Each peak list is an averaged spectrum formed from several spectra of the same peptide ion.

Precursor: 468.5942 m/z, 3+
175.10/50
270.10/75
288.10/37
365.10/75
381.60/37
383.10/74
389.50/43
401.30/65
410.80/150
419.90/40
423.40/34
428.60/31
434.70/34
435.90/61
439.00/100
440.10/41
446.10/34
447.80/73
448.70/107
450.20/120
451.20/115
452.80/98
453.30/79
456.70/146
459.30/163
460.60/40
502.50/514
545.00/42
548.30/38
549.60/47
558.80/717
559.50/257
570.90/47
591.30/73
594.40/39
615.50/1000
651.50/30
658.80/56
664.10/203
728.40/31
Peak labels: {"y5": 591.30, "y6 +H": 728.40, "y8++ +FQ": 502.50, "y9++ +L": 558.80, "y10++ +I": 615.50, "y10+++": 410.80, "b2 +SS": 175.10, "b3 +I": 288.10, "b4 +L": 401.30, "b5 +F": 548.30}
Proposed peptides:
* SSILFQHPLFSK (firm)
Formula: C67H102N16O17; Bond coverage: 6 of 11; Protein: Endoplasmic reticulum junction formation protein lunapark (lnp1, O94414); Order not fixed by the main ion series: P8-K12

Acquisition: The sample material stems from Schizosaccharomyces pombe. Tandem mass spectra were obtained by CID. Low-resolution MS/MS; allow 0.5 m/z on fragment masses.